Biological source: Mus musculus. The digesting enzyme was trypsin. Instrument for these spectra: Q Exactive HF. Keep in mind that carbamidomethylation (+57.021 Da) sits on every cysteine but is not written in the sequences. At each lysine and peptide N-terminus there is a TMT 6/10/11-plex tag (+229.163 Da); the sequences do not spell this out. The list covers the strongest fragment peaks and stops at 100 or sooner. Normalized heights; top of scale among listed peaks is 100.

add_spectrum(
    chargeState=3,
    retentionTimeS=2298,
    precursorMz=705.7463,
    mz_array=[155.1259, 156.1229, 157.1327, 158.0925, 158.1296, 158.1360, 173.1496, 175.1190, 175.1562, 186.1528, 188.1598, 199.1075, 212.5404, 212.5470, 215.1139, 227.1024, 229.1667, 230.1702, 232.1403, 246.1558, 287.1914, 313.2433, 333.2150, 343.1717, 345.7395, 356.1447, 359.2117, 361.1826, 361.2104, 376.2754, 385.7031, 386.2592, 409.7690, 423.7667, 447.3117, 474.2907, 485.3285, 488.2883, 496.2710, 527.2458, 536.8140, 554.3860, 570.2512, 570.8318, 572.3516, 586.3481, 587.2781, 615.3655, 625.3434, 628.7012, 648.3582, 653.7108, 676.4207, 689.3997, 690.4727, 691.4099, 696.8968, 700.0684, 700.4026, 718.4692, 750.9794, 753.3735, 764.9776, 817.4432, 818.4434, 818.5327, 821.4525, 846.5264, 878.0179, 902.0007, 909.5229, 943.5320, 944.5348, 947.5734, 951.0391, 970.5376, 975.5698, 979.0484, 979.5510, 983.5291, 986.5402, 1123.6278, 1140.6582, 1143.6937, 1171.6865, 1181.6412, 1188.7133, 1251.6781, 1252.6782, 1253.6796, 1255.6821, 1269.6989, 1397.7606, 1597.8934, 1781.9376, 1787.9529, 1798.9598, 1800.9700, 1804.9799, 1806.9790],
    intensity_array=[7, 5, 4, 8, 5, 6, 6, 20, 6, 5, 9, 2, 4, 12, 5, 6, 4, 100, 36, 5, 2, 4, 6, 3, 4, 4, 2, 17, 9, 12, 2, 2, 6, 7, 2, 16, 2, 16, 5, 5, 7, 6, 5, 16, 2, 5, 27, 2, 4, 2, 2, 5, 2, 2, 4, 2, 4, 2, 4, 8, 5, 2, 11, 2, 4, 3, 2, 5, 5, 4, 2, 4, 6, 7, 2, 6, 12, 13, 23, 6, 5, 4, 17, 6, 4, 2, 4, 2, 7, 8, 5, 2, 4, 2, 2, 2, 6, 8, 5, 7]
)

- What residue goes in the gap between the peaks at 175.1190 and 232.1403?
  Observed difference: 57.0213. Matching residue: glycine (G). Residue mass: 57.0215.

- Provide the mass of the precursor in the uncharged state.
  2114.217 Da, i.e. (m/z − 1.00728) × 3.

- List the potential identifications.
  MKQEPVKPEEGR
Confidence: secure

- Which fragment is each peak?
  whole tag	230.1702
y(2)	232.1403
y(5)	587.2781
y(1)	175.1190
y(8)	1140.6582
y(3)	361.1826
y(8)(2+)	570.8318
b(4)(2+)	488.2883
b(4)	975.5698
b(7)(2+)	764.9776
b(1)	361.2104
y(9)-NH3 iso1	1253.6796
b(2)	718.4692
y(1)-NH3	158.0925
a(4)	947.5734
y(9)-NH3	1252.6782
b(5)(2+)	536.8140
b(3)(2+)	423.7667
a(1)	333.2150
y(6)	944.5348
a(6)	1143.6937
int PVK	554.3860
b(3)	846.5264
b(9)(2+)	878.0179
b(6)(2+)	586.3481
y(2)-NH3	215.1139
y(5)-NH3	570.2512
b(6)	1171.6865
y(8)-NH3	1123.6278
int PEE	356.1447
a(2)	690.4727
parent-NH3(3+) iso1	700.4026
y(10)	1397.7606
y(3)-H2O	343.1717
a(3)	818.5327
parent-NH3(3+)	700.0684
int KQE	615.3655
y(9)	1269.6989
y(9)-H2O	1251.6781
int PVKPEE	909.5229

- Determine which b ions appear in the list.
  b1, b2, b3, b4, b5, b6, b7 and b9.